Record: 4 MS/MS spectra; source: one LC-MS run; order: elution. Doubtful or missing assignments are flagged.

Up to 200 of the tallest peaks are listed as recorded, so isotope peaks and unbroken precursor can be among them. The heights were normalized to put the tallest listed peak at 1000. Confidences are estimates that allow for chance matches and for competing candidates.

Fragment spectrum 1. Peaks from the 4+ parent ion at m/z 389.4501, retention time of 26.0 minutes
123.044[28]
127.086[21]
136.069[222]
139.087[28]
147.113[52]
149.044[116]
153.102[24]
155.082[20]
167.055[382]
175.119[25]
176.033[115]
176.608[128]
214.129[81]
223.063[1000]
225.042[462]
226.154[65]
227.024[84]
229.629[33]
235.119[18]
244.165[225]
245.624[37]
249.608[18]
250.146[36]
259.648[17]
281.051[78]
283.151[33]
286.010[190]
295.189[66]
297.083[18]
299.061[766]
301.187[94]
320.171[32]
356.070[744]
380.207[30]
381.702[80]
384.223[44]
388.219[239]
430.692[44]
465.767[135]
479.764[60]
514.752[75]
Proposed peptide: GRS[Phospho]PPERPVPGTPK
Confidence: fairly confident, 90%
Theoretical neutral mass: 1553.7715 Da
Ions assigned: 147.11 is y1 | 214.13 is b2 | 226.15 is y2-H2O | 244.17 is y2 | 250.15 is y5 2+ | 283.15 is b3-H3PO4 | 380.21 is b4-H3PO4 | 381.70 is b7-H3PO4 2+ | 384.22 is y4-H2O | 430.69 is b7 2+ | 479.76 is b9-H3PO4 2+

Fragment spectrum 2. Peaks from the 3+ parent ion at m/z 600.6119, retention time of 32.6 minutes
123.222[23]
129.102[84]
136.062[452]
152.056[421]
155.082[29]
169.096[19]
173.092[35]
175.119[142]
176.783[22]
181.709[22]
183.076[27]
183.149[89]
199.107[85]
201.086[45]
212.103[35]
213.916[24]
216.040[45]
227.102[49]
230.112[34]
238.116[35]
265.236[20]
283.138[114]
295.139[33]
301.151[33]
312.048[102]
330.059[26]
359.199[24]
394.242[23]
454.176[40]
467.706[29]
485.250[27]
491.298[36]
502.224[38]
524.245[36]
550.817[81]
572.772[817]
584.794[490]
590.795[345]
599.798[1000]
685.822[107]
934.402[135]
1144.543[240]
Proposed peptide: EATQPEPIY[Phospho]AESTKR
Confidence: confident, 99%
Theoretical neutral mass: 1798.8139 Da
Ions assigned: 173.09 is a2 | 175.12 is y1 | 183.08 is b2-H2O | 201.09 is b2 | 216.04 is imm(Y(ph)) | 283.14 is int(ATQ-H2O) | 301.15 is int(ATQ) | 454.18 is int(PIY[Phospho]) | 467.71 is y7 2+ | 491.30 is y4 | 524.25 is y8 2+ | 572.77 is y9 2+ | 685.82 is y11 2+ | 934.40 is y7 | 1144.54 is y9

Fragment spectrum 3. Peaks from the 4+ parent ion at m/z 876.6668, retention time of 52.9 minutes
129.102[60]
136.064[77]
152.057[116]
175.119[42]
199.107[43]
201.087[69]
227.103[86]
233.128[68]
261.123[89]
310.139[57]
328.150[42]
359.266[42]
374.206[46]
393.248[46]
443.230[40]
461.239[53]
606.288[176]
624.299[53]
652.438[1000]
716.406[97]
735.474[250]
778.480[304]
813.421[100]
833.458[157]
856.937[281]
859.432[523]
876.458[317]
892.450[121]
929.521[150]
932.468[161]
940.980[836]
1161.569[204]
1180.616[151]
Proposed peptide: AEASS[Phospho]PVPYLSPETNPASSTSAVNHNVNLTNVR
Confidence: tentative, 55%
Could also be: AEAS[Phospho]SPVPYLSPETNPASSTSAVNHNVNLTNVR, doubtful, 15%; AEASSPVPYLS[Phospho]PETNPASSTSAVNHNVNLTNVR, doubtful, 15%; AEASSPVPY[Phospho]LSPETNPASSTSAVNHNVNLTNVR, doubtful, 5%
Ions assigned (best match): 175.12 is y1 | 199.11 is int(PE-CO) | 201.09 is b2 | 227.10 is int(PE) | 233.13 is int(PY-CO) | 261.12 is int(PY) | 310.14 is int(PET-H2O) | 328.15 is int(PET) | 374.21 is int(PYL) | 461.24 is int(PYLS) | 624.30 is b7-H3PO4 | 716.41 is y6 | 813.42 is y15 2+ | 856.94 is y16 2+ | 892.45 is y17 2+ | 929.52 is y8 | 932.47 is y18-NH3 2+ | 940.98 is y18 2+ | 1161.57 is y22 2+ | 1180.62 is y10

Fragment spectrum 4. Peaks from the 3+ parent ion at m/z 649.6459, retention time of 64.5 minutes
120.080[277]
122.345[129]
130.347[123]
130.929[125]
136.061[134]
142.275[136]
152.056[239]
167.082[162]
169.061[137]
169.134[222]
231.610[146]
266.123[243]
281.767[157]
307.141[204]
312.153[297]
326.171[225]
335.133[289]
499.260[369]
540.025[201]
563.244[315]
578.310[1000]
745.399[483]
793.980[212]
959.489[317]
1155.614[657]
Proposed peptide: EGS[Phospho]PLDIPVDVFVHQSK
Confidence: fairly confident, 90%
Theoretical neutral mass: 1945.9187 Da
Ions assigned: 120.08 is imm(F) | 169.06 is b2-H2O | 266.12 is int(HQ) | 312.15 is int(PVD) | 326.17 is int(PLD) | 499.26 is y4 | 578.31 is y10 2+ | 745.40 is y6 | 959.49 is y8 | 1155.61 is y10

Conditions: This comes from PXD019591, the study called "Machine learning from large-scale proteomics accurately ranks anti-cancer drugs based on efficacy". The sample was obtained from Homo sapiens. Experimental condition: material: cancer cell line. Digestion of the proteins employed trypsin. Acquisition was done on Q Exactive Plus.